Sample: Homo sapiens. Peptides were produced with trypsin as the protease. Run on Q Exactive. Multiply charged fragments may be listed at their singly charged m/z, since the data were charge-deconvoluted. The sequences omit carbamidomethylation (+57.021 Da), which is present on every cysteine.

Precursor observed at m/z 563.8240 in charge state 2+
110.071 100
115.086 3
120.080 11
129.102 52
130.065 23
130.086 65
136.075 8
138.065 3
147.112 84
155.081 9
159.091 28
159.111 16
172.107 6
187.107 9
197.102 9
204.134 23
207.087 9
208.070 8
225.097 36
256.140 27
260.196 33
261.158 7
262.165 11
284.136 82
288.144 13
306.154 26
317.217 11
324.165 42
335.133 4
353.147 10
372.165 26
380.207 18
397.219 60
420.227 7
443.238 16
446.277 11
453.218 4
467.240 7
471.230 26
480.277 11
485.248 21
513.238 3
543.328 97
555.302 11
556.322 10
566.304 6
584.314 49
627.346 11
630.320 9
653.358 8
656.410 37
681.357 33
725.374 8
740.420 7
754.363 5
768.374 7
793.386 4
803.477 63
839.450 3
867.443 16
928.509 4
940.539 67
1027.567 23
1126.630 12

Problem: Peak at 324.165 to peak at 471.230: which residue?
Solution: Observed 147.065, residue mass 147.068, matched to phenylalanine (F).

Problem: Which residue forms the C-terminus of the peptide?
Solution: K = lysine.

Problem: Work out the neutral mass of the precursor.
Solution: Subtract 1.00728 from the m/z and multiply the result by 2: 1125.633 Da.

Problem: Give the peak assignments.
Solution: 110.071: imm(H); 120.080: imm(F); 129.102: y1-H2O; 130.086: y1-NH3; 147.112: y1; 159.091: imm(W); 159.111: a2; 187.107: b2; 197.102: int(SH-CO); 207.087: int(SH-H2O); 225.097: int(SH); 260.196: y2; 261.158: int(FL); 284.136: int(PW); 306.154: b3-H2O; 324.165: b3; 372.165: int(SHF); 397.219: int(LPW); 443.238: a4; 446.277: y3; 453.218: b4-H2O; 471.230: b4; 485.248: int(SHFL); 543.328: y4; 555.302: p-NH3++; 556.322: a5; 566.304: b5-H2O; 584.314: b5; 656.410: y5; 803.477: y6; 839.450: a7; 867.443: b7; 940.539: y7; 1027.567: y8; 1126.630: p

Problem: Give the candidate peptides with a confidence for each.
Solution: VSHFLPWIK [confident, 99%]

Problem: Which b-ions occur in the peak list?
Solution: b2, b3, b4, b5 and b7.

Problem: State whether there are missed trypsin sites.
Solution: No.